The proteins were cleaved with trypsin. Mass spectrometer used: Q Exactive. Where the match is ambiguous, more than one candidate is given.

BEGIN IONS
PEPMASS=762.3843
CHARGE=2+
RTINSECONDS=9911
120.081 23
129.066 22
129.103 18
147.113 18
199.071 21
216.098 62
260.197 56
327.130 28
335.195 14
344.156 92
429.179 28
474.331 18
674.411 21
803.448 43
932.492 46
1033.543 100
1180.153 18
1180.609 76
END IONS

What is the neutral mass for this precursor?
1522.754 Da, where the mass equals 2 times (m/z − 1.00728).

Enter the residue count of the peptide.
Length: 13 residues.

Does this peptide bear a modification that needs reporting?
None.

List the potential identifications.
TNQFTEEAETLLK (confident, 99%)

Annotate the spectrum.
120.081 F immonium, 129.103 y1-H2O, 147.113 y1, 199.071 b2-NH3, 216.098 b2, 260.197 y2, 327.130 b3-NH3, 344.156 b3, 474.331 y4, 674.411 y6, 803.448 y7, 932.492 y8, 1033.543 y9, 1180.609 y10

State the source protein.
ATP synthase subunit alpha, chloroplastic (atpA, A0T0P4, Thalassiosira pseudonana), residues 478 to 490.

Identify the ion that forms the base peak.
The peak at m/z 1033.543 is y9: the last 9 residues (TEEAETLLK), charge 1+.